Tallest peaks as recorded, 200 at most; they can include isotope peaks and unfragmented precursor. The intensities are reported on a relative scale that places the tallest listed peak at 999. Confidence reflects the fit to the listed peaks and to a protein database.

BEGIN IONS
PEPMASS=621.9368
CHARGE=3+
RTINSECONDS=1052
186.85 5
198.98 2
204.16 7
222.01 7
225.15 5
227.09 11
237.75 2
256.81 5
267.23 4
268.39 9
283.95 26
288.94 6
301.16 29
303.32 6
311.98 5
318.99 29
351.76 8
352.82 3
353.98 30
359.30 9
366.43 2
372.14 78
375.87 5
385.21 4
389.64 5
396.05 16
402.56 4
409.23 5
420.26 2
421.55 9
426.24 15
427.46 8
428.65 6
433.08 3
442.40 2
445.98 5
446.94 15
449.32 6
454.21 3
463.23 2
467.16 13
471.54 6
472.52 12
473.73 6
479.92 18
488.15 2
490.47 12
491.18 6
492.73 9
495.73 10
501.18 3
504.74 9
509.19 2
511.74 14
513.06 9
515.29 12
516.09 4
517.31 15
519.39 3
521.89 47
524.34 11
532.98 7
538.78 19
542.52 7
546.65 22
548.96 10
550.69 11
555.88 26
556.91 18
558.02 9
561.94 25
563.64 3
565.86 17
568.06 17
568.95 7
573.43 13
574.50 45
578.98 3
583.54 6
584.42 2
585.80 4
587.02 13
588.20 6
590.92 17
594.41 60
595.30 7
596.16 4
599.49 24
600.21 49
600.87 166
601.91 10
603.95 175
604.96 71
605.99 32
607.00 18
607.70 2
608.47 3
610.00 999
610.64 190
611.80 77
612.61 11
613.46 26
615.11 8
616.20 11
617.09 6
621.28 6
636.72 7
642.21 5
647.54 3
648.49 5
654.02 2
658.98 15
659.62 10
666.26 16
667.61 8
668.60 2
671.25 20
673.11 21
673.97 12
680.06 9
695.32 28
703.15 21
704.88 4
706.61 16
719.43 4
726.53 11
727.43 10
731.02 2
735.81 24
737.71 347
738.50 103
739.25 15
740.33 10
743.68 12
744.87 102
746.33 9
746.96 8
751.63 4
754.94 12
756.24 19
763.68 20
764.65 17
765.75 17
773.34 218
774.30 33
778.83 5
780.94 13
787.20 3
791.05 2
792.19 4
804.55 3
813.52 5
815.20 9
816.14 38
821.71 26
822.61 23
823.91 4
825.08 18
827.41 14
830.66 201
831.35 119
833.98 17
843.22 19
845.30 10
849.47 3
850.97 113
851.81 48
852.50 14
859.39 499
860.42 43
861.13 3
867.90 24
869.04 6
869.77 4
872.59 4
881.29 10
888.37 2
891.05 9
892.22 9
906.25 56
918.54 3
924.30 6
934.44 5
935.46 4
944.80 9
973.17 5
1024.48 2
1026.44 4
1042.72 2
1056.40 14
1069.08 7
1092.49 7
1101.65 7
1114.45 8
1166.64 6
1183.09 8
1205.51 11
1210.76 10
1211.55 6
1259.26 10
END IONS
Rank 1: GSAC[Carbamidomethyl]EIHEGTRFEADGQ, 0.99
Formula: C75H114N24O30S | Calculated monoisotopic mass: 1862.7853 Da | Mass error: +1.7 ppm | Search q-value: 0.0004 | From protein: Methionyl-tRNA formyltransferase (fmt, A0A2T5IRG2) | Protein positions: 301-317 | Species: Trichococcus patagoniensis | Neutral mass: 1862.789 Da | Order taken from the database: G1-C4, E5-T10, R11-E13
Explained peaks: 318.99 [y3] | 744.87 [y13^2] | 521.89 [b10^2] | 737.71 [b13^2] | 773.34 [b14^2] | 830.66 [b15^2] | 859.39 [b16^2] | 301.16 [y3-H2O] | 372.14 [y4-H2O] | 735.81 [y13-H2O^2]

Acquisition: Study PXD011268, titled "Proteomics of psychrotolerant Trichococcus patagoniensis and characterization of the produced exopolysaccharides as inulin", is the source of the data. Derived from Trichococcus patagoniensis. Experimental condition: strain: DSM 18806T; material: cells; treatment: growth at 30 °C; extract: French press lysate, in-gel tryptic digest; fraction: gel slice c. Digestion: trypsin. Instrument: LTQ Orbitrap; fragmentation: CID. Low-resolution MS/MS; allow 0.5 m/z on fragment masses.